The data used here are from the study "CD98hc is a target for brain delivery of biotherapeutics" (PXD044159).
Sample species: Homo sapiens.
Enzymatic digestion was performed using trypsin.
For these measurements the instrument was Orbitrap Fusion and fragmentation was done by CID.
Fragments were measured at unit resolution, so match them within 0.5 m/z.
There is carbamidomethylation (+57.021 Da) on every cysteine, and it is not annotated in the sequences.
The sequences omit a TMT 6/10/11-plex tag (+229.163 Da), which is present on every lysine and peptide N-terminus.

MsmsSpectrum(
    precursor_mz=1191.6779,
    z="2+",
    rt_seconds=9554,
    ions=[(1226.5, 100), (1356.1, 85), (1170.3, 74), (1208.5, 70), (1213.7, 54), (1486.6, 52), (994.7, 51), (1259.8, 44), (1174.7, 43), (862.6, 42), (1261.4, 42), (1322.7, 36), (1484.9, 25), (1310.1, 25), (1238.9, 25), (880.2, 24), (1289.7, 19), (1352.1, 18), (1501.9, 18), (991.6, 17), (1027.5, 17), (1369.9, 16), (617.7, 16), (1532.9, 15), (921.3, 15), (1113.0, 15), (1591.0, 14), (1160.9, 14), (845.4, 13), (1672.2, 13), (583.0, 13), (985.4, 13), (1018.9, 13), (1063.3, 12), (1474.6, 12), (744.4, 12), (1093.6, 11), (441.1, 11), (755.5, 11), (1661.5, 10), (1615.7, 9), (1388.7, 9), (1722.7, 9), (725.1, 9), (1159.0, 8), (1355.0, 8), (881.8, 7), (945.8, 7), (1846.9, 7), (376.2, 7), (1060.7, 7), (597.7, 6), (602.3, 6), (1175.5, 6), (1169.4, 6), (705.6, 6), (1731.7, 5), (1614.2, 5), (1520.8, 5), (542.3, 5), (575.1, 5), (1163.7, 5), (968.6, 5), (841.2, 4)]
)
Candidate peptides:
#1 VPSPSALLVDNPTPFGNAK, 90%
Theoretical neutral mass: 2381.3360 Da
Error: +2.2 ppm
Backbone bonds with an ion: 8 of 18
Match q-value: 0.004
From protein: SH3 domain-binding protein 4 (SH3BP4, Q9P0V3)
Taxon: Homo sapiens
Stretches of unproven order: P2-L7, P12-T13, P14-A18
Marked peaks: 376.2 -> y1+; 845.4 -> y6-NH3+; 862.6 -> y6+; 881.8 -> b7+; 994.7 -> b8+; 1027.5 -> y18++; 1060.7 -> y8+; 1174.7 -> y9+; 1289.7 -> y10+; 1322.7 -> b11+; 1388.7 -> y11+; 1484.9 -> y12-NH3+; 1501.9 -> y12+; 1520.8 -> b13+